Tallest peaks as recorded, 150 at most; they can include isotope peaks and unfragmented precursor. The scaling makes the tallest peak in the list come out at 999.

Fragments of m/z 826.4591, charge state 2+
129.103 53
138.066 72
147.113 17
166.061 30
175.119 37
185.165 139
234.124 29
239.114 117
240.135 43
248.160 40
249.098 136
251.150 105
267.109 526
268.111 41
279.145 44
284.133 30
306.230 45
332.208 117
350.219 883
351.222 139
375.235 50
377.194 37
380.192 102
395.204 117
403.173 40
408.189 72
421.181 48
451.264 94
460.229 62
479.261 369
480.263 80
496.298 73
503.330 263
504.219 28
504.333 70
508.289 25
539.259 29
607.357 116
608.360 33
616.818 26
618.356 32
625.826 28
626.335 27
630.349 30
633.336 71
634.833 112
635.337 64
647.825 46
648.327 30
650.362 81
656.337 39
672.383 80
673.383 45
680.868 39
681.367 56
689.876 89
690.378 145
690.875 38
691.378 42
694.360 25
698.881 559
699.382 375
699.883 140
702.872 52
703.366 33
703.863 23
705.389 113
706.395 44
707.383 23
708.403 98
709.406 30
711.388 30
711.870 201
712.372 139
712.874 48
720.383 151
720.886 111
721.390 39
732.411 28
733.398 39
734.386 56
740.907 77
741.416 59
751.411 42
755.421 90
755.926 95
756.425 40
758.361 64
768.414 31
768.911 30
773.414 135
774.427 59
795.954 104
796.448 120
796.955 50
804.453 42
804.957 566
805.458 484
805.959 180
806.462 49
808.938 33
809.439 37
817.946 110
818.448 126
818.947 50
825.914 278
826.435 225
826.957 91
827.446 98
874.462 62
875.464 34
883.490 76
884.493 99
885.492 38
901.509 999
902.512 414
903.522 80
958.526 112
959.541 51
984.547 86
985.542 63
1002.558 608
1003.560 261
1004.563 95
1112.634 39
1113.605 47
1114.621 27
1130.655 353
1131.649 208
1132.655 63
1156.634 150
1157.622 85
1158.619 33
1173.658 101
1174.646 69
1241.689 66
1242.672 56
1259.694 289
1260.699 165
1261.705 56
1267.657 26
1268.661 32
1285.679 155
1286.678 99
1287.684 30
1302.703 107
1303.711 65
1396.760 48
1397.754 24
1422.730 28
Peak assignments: 129.103: y1-H2O | 147.113: y1 | 239.114: int HE-CO | 248.160: y2 | 249.098: int HE-H2O | 251.150: int LH | 267.109: int HE | 268.111: int HE isotope | 377.194: int HEK-H2O | 380.192: int LHE | 395.204: int HEK | 503.330: y4 | 504.333: y4 isotope | 508.289: int LHEK | 618.356: y5 | 630.349: y11++ | 633.336: b5-NH3 | 650.362: b5 | 689.876: y12-H2O++ | 690.378: y12-H2O++ isotope | 690.875: y12-H2O++ 2nd isotope | 691.378: y12-H2O++ 3rd isotope | 698.881: y12++ | 699.382: y12++ isotope | 699.883: y12++ 2nd isotope | 705.389: y6 | 706.395: y6 isotope | 733.398: b6-H2O | 734.386: b6-NH3 | 751.411: b6 | 755.421: y13++ | 755.926: y13++ isotope | 756.425: y13++ 2nd isotope | 804.453: y7 | 817.946: prec-NH3++ | 818.448: prec-NH3++ isotope | 818.947: prec-NH3++ 2nd isotope | 901.509: y8 | 902.512: y8 isotope | 903.522: y8 2nd isotope | 984.547: y9-H2O | 985.542: y9-H2O isotope | 1002.558: y9 | 1003.560: y9 isotope | 1004.563: y9 2nd isotope | 1112.634: y10-H2O | 1130.655: y10 | 1131.649: y10 isotope | 1132.655: y10 2nd isotope | 1241.689: y11-H2O | 1242.672: y11-NH3 | 1259.694: y11 | 1260.699: y11 isotope | 1261.705: y11 2nd isotope | 1396.760: y12 | 1397.754: y12 isotope
Ranking: {"(+43.01)-VLHEKTPVSDRVTK": 0.99}
Elemental formula: C71H122N22O23
Precursor error: -1.0 ppm
Explained intensity: 48%
Backbone bonds with an ion: 12 of 13
Protein match: Albumin (ALB, P02768)
Protein's organism: Homo sapiens
Observed mass: 1650.904 Da
Stretches of unproven order: R11-V12

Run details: The sample was sourced from Homo sapiens. Conditions of this sample: material: lung tissue; clinical group: lung squamous cell carcinoma tumor; method: label-free LC-MS/MS, Q Exactive, basic reversed-phase fractionation; fraction: bRPLC fraction 11. Fragmentation: HCD.